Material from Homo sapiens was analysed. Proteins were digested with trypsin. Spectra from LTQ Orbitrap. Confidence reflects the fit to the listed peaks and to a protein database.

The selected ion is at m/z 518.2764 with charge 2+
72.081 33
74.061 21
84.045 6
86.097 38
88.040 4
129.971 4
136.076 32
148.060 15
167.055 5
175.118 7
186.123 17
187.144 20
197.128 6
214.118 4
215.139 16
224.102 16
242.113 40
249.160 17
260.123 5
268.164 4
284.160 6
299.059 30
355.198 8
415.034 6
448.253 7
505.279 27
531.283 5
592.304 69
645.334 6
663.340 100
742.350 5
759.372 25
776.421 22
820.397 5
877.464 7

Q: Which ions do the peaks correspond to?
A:
m/z 175.118: y1 +R
m/z 448.253: y4 +VSS
m/z 505.279: y5 +G
m/z 592.304: y6 +S
m/z 663.340: y7 +A
m/z 776.421: y8 +L
m/z 877.464: y9 +T
m/z 260.123: b3 +AST
m/z 531.283: b6 +LAS
m/z 645.334: y7-H2O
m/z 242.113: b3-H2O
m/z 355.198: b4-H2O
m/z 187.144: internal TL-CO
m/z 197.128: internal TL-H2O
m/z 215.139: internal TL
m/z 72.081: imm V
m/z 74.061: imm T
m/z 86.097: imm L/I

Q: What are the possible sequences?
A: ASTLASGVSSR (near certain)